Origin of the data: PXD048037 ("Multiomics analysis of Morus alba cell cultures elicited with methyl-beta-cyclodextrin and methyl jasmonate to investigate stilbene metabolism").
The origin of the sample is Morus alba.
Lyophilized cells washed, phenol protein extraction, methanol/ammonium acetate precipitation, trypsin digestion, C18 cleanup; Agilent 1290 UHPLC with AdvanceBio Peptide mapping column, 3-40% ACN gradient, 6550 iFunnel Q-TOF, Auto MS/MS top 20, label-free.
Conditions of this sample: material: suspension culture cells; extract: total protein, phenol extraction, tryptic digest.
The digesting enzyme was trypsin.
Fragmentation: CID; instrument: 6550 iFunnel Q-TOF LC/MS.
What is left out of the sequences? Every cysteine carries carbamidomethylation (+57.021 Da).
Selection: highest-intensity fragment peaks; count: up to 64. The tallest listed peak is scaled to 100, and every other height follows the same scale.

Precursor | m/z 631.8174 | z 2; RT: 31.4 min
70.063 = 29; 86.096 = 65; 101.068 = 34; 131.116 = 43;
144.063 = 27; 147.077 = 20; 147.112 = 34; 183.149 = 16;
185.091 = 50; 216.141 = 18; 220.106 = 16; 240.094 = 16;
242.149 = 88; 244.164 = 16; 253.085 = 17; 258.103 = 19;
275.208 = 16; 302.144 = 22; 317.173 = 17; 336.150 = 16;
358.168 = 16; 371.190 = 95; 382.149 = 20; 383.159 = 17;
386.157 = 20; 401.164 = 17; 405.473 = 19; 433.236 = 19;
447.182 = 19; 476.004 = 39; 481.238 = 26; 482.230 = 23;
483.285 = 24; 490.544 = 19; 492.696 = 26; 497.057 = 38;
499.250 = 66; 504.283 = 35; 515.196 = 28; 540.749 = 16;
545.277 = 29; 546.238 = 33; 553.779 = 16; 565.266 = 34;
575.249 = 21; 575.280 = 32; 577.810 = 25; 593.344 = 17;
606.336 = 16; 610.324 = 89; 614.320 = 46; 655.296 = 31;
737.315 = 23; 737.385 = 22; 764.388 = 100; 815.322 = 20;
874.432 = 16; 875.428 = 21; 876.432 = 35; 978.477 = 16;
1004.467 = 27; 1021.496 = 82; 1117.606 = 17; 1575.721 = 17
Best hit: LQEQPSFDK(+43.01)K
Posterior probability: 50%
Runners-up: LQEQPSFDKK(+43.01) [5%]
Same sequence; the site is what is uncertain.
Precursor neutral mass: 1261.620 Da
Fragment matches under the best match:
147.112 → y1 +K
433.236 → y3 +DK(+43.01)
764.388 → y6 +PSF
1021.496 → y8 +EQ
575.280 → y9^2 +Q
242.149 → b2 +LQ
371.190 → b3 +E
499.250 → b4 +Q
874.432 → y7-H2O
875.428 → y7-NH3
1004.467 → y8-NH3
481.238 → b4-H2O
482.230 → b4-NH3
70.063 → immonium P
86.096 → immonium L/I